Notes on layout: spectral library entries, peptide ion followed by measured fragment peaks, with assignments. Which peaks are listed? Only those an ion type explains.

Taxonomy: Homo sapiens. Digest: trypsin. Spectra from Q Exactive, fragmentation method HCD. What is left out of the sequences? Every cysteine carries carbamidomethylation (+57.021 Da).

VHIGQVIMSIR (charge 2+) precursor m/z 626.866
158.0929 (int. 0.013)(y1-NH3) 175.1196 (int. 0.089)(y1)
183.1136 (int. 0.019)(int. SI-H2O) 185.1655 (int. 0.025)(int. VI-CO)
201.1243 (int. 0.038)(int. SI) 209.1405 (int. 0.147)(a2)
213.1605 (int. 0.016)(int. VI) 223.1560 (int. 0.094)(int. HI-CO)
237.1353 (int. 1.000)(b2) 251.1511 (int. 0.099)(int. HI)
285.1571 (int. 0.014)(int. GQV) 288.2042 (int. 0.014)(y2)
299.1720 (int. 0.018)(int. IGQ) 332.2086 (int. 0.017)(b3-H2O)
350.2197 (int. 0.280)(b3) 375.2369 (int. 0.023)(y3)
398.2409 (int. 0.017)(int. IGQV) 407.2407 (int. 0.021)(b4)
489.2504 (int. 0.013)(y4-NH3) 506.2774 (int. 0.044)(y4)
535.3008 (int. 0.029)(b5) 577.3315 (int. 0.282)(y10^2+)
617.8585 (int. 0.017)(parent-H2O^2+) 618.3599 (int. 0.021)(parent-H2O^2+ 13C)
619.3621 (int. 0.093)(y5) 634.3703 (int. 0.031)(b6)
718.4308 (int. 0.084)(y6) 846.4888 (int. 0.077)(y7)
886.4875 (int. 0.023)(y8-NH3) 903.5107 (int. 0.781)(y8)
999.5679 (int. 0.022)(y9-NH3) 1016.5949 (int. 0.771)(y9)
Confidence: 99%

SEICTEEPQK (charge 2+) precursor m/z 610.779
129.1028 (int. 0.110)(y1-H2O) 130.0868 (int. 0.046)(y1-NH3)
133.0435 (int. 0.076)(imm C(cam)) 147.1134 (int. 0.095)(y1)
189.0877 (int. 0.529)(a2) 199.0720 (int. 0.022)(b2-H2O)
217.0826 (int. 1.000)(b2) 226.1193 (int. 0.161)(int. PQ)
231.0983 (int. 0.022)(int. TE) 246.1279 (int. 0.046)(int. IC-CO)
258.1451 (int. 0.037)(y2-NH3) 262.0863 (int. 0.035)(int. CT)
274.1230 (int. 0.108)(int. IC) 275.1724 (int. 0.027)(y2)
302.1718 (int. 0.027)(a3) 312.1563 (int. 0.038)(b3-H2O)
330.1670 (int. 0.099)(b3) 354.2143 (int. 0.051)(y3-H2O)
357.1778 (int. 0.029)(y6-H2O^2+) 360.1418 (int. 0.022)(int. TEE)
372.2251 (int. 0.708)(y3) 391.1284 (int. 0.034)(int. CTE)
437.1912 (int. 0.033)(y7-H2O^2+) 446.1986 (int. 0.095)(y7^2+)
483.2584 (int. 0.128)(y4-H2O) 490.1981 (int. 0.020)(b4)
501.2683 (int. 0.142)(y4) 502.7414 (int. 0.076)(y8^2+)
520.1729 (int. 0.075)(int. CTEE) 630.3110 (int. 0.142)(y5)
713.3481 (int. 0.027)(y6-H2O) 731.3593 (int. 0.495)(y6)
873.3752 (int. 0.049)(y7-H2O) 874.3615 (int. 0.059)(y7-NH3)
891.3900 (int. 0.771)(y7) 1004.4737 (int. 0.322)(y8)
Confidence: 99%

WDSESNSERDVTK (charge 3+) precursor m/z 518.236
129.1029 (int. 0.931)(y1-H2O) 130.0869 (int. 0.309)(y1-NH3)
147.1133 (int. 0.402)(y1) 159.0923 (int. 1.000)(imm W)
175.0721 (int. 0.067)(int. DS-CO) 189.0877 (int. 0.127)(int. SE-CO)
203.0671 (int. 0.067)(int. DS) 217.0824 (int. 0.142)(int. SE)
230.1507 (int. 0.080)(y2-H2O) 248.1612 (int. 0.284)(y2)
302.1144 (int. 0.083)(b2) 347.2301 (int. 0.136)(y3)
474.7427 (int. 0.070)(y8^2+) 512.5602 (int. 0.239)(parent-NH3^3+)
573.7745 (int. 0.159)(y10-H2O^2+) 582.7800 (int. 0.205)(y10^2+)
617.2891 (int. 0.078)(y11-H2O^2+) 626.2962 (int. 0.666)(y11^2+)
674.8052 (int. 0.114)(y12-H2O^2+) 675.3069 (int. 0.147)(y12-H2O^2+ 13C)
683.8098 (int. 0.628)(y12^2+) 834.4343 (int. 0.092)(y7)
948.4756 (int. 0.090)(y8) 1035.5096 (int. 0.159)(y9)
Confidence: 99%

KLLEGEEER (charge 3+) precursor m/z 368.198
158.0930 (int. 0.124)(y1-NH3) 159.0771 (int. 0.089)(int. EG-CO)
169.0613 (int. 0.146)(int. EG-H2O) 175.1196 (int. 0.466)(y1)
187.0721 (int. 0.197)(int. EG) 208.1013 (int. 0.061)(y3-H2O^2+)
242.1872 (int. 0.110)(b2) 286.1522 (int. 0.150)(y2-H2O)
287.1367 (int. 0.039)(y2-NH3) 304.1628 (int. 0.665)(y2)
327.2765 (int. 0.038)(a3) 337.2603 (int. 0.144)(b3-H2O)
338.2455 (int. 0.086)(b3-NH3) 355.2716 (int. 0.366)(b3)
415.1952 (int. 0.360)(y3-H2O) 433.2057 (int. 1.000)(y3)
466.3048 (int. 0.082)(b4-H2O) 484.3143 (int. 0.110)(b4)
523.3258 (int. 0.105)(b5-H2O) 541.3350 (int. 0.139)(b5)
544.2382 (int. 0.252)(y4-H2O) 562.2504 (int. 0.114)(y4)
601.2598 (int. 0.038)(y5-H2O) 619.2708 (int. 0.265)(y5)
730.3002 (int. 0.038)(y6-H2O)
Confidence: 99%